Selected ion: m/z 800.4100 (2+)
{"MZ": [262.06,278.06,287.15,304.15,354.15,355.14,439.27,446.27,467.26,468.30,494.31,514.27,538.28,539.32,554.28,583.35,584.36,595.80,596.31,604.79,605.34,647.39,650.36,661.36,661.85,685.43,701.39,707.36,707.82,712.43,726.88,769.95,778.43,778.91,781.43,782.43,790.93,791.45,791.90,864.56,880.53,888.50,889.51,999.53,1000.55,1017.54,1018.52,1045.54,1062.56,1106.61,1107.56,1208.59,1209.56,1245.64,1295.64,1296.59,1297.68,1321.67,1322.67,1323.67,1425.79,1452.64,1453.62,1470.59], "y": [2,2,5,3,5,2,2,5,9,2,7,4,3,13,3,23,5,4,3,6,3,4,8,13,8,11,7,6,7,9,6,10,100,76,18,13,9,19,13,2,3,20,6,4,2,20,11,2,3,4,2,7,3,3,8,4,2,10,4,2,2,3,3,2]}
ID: TPRIDEPAPEFTAR
Probability: 99%
Other contenders: -
Theoretical neutral mass: 1598.8053 Da | Share of listed intensity explained: 26% | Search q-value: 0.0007 | Protein match: Peroxiredoxin (BAE27_01035, A0A1E7YS13) | Precursor neutral mass: 1598.805 Da | Residues the ladder does not order: T1-P2, I4-D5, P7-A8, P9-E10, F11-A13
Assigned peaks:
* 583.35 = b5+
* 888.50 = y8+
* 1017.54 = y9+
* 781.43 = a7+
* 1018.52 = y9+ isotope
* 712.43 = b6+
* 701.39 = y12++
* 494.31 = y4+
* 889.51 = y8+ isotope
* 584.36 = b5+ isotope
* 999.53 = y9-H2O+
* 1106.61 = b10+
* 605.34 = y5-H2O+
* 1245.64 = y11+
* 880.53 = b8+
* 1107.56 = b10+ isotope
* 1425.79 = b13+

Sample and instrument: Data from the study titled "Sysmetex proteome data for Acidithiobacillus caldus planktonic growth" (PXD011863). Sample origin: Acidithiobacillus caldus. The sample: material: planktonic cells. Digestion of the proteins employed trypsin. Acquisition instrument: LTQ Orbitrap Elite. Fragment masses are of low resolution, good to about 0.5 m/z.